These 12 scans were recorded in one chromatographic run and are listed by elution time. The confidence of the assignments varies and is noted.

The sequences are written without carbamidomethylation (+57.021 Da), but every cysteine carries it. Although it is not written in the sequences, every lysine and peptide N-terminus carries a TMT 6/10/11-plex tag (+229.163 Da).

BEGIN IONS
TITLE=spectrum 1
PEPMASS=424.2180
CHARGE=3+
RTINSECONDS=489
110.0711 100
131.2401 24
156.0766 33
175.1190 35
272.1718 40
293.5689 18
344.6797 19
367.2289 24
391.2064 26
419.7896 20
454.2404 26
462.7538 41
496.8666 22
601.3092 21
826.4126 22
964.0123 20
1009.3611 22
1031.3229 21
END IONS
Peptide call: no confident match

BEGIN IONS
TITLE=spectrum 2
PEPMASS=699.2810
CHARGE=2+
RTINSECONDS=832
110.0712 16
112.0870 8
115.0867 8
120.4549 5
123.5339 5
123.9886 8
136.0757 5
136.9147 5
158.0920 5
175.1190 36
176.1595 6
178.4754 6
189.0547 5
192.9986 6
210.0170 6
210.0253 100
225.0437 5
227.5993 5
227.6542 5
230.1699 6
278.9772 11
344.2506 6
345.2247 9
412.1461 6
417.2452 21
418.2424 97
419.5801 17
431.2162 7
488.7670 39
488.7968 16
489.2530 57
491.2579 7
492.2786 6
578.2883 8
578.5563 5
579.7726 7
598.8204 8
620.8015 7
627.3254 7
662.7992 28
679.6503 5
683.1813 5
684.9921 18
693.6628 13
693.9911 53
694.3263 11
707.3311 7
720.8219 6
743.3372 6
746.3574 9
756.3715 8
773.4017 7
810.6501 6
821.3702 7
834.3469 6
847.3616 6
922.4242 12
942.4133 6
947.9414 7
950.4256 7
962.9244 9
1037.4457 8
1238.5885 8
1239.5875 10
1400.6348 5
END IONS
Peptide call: unassigned

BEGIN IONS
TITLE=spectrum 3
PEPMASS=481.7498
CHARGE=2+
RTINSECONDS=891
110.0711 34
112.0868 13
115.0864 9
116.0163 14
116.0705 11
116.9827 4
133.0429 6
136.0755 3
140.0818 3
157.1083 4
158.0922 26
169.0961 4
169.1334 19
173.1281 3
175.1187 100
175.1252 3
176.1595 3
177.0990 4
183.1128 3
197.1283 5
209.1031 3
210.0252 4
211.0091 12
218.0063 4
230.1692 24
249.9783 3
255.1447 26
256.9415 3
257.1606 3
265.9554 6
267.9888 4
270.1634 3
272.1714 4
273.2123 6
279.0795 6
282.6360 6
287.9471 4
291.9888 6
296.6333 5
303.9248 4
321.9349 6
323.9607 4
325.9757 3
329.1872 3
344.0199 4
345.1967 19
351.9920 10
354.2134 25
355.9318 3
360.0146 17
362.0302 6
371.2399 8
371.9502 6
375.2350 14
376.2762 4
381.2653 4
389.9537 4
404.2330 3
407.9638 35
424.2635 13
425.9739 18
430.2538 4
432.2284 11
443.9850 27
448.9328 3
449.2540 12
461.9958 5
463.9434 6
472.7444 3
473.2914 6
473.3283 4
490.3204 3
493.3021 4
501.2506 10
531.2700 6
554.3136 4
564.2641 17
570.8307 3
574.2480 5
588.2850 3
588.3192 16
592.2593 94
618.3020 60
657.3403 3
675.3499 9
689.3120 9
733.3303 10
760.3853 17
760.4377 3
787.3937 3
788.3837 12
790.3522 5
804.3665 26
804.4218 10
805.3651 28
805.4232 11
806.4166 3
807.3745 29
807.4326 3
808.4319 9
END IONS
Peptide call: no peptide assigned

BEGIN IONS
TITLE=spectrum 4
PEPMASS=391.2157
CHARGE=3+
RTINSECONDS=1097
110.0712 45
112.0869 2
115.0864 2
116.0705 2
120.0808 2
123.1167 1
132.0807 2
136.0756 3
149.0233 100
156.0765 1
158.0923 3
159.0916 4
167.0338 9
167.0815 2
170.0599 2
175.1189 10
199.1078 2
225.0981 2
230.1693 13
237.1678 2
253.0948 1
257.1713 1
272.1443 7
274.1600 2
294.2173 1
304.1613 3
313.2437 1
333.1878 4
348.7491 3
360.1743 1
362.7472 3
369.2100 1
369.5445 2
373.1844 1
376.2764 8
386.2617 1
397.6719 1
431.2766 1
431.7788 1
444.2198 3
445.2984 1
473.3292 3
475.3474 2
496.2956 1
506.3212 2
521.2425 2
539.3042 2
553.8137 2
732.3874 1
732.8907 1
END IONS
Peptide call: no peptide assigned

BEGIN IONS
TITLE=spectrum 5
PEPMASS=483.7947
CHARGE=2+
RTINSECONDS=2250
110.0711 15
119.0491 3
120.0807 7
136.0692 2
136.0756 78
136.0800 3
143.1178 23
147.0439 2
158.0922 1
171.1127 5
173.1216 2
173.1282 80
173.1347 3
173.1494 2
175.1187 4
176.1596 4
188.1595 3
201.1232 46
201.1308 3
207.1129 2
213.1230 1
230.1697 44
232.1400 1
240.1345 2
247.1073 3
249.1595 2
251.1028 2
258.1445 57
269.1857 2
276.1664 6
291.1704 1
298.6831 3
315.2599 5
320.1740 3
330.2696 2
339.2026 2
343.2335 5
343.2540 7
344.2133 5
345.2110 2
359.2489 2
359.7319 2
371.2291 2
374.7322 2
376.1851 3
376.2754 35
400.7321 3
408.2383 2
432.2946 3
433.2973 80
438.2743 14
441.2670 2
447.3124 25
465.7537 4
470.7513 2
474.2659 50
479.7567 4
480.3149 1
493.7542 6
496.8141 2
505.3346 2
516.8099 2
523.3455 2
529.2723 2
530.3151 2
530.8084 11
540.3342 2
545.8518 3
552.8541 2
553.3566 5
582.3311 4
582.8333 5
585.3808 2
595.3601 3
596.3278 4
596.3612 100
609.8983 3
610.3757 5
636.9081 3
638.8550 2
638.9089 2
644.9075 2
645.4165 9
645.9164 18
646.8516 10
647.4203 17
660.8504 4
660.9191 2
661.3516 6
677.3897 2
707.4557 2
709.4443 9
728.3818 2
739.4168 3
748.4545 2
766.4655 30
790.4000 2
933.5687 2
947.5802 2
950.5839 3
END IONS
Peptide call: none found

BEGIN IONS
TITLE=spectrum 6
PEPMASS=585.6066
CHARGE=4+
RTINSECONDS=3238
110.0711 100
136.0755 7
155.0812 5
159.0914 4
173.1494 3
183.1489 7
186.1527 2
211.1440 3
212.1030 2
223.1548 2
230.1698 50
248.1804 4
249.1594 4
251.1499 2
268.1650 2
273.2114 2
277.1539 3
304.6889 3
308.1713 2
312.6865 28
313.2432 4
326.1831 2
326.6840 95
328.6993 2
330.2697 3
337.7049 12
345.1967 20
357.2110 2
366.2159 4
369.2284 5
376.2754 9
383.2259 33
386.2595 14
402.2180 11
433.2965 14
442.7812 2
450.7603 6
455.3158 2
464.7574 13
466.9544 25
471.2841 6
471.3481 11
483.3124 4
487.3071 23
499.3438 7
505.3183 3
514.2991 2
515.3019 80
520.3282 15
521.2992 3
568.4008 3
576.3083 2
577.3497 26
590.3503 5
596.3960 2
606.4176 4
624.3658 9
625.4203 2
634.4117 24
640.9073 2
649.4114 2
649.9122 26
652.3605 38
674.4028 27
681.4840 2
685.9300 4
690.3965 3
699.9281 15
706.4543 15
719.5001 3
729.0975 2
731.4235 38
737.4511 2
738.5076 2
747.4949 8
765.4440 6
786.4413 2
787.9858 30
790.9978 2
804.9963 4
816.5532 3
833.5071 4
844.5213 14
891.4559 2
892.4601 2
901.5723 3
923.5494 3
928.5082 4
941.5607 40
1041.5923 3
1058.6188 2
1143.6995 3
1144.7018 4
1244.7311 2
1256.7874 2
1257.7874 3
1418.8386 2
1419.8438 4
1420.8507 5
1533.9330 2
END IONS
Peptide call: NGIHLYLKPLGPGSGK with an M+1 precursor
Confidence: 90%
Peak assignments:
110.0711	immonium H
136.0755	immonium Y
212.1030	int. GPG
230.1698	tag ion
268.1650	int. PLG
308.1713	int. GIH
328.6993	y5-H2O++
337.7049	y5++
357.2110	y6-H2O++
366.2159	y6++
376.2754	y1
383.2259	b2-H2O
433.2965	y2
471.2841	y8++
520.3282	y3
568.4008	int. LKP
577.3497	y4
625.4203	int. KPLG
634.4117	int. YLK
640.9073	y9-H2O++
649.9122	y9++
674.4028	y5
681.4840	int. LKPL
706.4543	y10++
731.4235	y6
747.4949	int. LYLK
787.9858	y11++
923.5494	y8-H2O
941.5607	y8

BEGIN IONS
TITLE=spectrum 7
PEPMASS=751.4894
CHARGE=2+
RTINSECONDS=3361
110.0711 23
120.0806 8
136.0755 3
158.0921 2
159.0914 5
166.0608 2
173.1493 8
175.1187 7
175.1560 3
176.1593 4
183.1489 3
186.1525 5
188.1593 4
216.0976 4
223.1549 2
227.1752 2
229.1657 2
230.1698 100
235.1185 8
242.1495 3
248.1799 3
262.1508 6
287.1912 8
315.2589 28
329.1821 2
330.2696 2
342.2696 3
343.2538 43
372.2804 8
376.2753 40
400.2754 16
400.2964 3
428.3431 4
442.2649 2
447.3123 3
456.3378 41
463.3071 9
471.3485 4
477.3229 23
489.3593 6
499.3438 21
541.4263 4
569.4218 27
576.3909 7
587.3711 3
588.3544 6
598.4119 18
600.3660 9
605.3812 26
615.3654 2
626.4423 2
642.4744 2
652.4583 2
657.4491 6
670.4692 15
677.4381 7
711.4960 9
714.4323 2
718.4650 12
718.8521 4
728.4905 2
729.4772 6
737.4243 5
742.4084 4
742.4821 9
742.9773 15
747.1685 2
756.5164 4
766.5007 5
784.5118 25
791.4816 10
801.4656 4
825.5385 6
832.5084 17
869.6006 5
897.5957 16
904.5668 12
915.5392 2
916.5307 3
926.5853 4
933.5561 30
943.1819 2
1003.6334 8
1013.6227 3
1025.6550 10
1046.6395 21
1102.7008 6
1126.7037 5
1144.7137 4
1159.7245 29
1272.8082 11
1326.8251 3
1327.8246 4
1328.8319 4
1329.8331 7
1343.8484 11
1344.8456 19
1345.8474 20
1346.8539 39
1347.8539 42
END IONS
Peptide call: GIVVLNTSLK
Confidence: 99%
Error: -0.2 ppm; Species: Mus musculus
Peak assignments:
230.1698	tag ion
287.1912	b1
329.1821	int. LNT
372.2804	a2
376.2753	y1
400.2754	b2
471.3485	a3
489.3593	y2
499.3438	b3
576.3909	y3
598.4119	b4
677.4381	y4
711.4960	b5
742.4821	precursor-H2O++
742.9773	precursor-NH3++
791.4816	y5
825.5385	b6
904.5668	y6
926.5853	b7
1003.6334	y7
1013.6227	b8
1102.7008	y8
1126.7037	b9
Apparently also in the isolation window: ILLTNIQTK, charge 2, m/z 751.49; its peaks: b2 456.3378, y2 477.3229, b3 569.4218, y3 605.3812, b4 670.4692, y4 718.4650, b5 784.5118, y5 832.5084, b6 897.5957, y6 933.5561, b7 1025.6550, y7 1046.6395, y8 1159.7245

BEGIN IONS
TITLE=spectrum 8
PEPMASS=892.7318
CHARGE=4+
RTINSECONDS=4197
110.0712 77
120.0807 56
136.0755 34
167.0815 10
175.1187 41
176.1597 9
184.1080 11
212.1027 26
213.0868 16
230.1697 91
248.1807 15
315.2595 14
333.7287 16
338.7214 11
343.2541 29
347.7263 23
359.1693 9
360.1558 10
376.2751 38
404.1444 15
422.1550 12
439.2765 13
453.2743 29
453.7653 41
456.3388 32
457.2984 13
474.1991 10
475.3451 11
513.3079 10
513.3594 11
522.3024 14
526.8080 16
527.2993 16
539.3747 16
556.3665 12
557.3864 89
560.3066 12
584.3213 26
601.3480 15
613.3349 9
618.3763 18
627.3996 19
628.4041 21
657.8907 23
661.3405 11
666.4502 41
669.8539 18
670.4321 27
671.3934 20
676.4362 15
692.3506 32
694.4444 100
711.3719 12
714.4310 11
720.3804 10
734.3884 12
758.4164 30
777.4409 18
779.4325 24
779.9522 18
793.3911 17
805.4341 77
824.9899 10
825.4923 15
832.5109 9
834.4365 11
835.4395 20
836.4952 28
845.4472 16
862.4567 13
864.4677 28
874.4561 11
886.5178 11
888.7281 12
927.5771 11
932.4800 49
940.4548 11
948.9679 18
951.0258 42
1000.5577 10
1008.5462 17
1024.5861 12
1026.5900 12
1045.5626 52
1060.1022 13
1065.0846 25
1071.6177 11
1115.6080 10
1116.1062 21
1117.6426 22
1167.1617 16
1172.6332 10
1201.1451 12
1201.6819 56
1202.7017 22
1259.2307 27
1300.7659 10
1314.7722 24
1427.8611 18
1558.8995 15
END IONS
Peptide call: unassigned

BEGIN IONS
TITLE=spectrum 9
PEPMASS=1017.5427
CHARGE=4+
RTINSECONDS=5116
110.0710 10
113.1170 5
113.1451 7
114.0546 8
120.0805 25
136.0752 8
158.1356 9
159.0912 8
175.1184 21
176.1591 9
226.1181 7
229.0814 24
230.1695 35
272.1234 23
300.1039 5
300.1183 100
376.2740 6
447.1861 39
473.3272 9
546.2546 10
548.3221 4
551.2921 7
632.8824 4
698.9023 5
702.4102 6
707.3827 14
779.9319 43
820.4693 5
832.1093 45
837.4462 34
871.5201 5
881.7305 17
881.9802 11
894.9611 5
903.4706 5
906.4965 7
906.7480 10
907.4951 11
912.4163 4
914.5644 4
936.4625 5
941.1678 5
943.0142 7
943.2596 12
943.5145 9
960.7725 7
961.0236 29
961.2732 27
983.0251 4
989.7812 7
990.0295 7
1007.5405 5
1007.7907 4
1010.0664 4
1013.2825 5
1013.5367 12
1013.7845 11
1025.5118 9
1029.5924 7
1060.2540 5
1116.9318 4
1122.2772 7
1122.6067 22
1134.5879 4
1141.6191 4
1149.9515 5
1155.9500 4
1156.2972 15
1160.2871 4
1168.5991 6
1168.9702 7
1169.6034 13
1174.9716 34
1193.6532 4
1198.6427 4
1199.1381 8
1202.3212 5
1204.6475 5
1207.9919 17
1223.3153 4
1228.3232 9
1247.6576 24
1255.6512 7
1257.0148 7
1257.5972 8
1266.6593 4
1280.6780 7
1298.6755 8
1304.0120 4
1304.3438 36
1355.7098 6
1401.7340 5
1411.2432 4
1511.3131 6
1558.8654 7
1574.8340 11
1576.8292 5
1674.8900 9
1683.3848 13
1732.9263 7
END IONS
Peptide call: unassigned

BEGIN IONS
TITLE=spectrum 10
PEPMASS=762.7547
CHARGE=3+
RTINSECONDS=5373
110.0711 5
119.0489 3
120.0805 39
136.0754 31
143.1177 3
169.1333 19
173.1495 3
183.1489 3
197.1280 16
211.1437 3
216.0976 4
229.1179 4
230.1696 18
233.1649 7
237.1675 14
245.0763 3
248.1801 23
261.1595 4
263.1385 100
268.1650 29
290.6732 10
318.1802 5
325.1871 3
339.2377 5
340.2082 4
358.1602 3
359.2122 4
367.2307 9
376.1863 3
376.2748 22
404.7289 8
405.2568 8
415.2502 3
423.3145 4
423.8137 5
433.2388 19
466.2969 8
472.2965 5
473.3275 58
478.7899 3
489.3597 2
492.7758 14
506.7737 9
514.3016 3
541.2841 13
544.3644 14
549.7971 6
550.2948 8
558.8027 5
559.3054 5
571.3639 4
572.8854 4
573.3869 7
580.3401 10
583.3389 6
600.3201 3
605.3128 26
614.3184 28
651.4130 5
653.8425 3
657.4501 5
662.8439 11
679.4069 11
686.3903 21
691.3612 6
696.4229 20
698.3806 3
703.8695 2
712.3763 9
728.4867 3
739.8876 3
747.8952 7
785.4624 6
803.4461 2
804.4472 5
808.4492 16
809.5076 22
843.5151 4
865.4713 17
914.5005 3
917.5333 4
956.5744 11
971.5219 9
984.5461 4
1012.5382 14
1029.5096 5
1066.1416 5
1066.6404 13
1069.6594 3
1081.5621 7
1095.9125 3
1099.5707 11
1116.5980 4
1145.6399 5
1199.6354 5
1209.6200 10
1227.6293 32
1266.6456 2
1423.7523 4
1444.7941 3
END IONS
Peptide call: no peptide assigned

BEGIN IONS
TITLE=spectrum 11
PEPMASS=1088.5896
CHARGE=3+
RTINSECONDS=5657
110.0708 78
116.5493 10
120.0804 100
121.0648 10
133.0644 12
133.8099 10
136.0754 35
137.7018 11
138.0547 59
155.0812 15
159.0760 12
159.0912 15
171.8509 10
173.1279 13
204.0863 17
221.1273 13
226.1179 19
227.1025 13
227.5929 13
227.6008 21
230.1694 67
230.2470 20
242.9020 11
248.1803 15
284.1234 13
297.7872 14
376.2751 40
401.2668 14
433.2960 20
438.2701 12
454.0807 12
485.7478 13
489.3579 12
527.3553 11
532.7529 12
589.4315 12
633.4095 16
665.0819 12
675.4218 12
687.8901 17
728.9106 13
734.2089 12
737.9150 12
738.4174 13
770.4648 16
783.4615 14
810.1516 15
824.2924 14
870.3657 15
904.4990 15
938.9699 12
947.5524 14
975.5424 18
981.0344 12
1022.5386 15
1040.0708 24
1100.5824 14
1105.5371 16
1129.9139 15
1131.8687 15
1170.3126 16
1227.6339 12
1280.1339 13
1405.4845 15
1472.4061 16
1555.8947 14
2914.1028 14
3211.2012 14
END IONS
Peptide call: unidentified

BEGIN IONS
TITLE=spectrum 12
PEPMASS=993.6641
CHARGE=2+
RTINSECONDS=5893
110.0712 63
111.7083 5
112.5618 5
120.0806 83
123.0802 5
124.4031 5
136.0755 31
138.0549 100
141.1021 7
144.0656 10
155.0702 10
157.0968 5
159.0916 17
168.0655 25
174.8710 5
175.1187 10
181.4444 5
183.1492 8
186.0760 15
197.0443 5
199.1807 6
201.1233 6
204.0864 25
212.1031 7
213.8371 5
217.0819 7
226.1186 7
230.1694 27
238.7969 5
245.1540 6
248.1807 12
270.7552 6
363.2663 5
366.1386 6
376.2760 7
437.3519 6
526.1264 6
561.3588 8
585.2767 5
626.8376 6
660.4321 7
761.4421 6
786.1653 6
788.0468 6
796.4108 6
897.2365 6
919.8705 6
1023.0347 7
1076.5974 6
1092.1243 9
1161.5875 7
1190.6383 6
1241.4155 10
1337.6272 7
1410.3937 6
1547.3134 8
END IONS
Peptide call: none found

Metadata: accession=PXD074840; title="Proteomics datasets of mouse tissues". Sample from Mus musculus. Sample conditions: strain: C57BL/6N; sex: male and female mixed in TMT set. Protein cleavage by trypsin. Peptides were fragmented with HCD and the spectra were recorded on Orbitrap Exploris 240.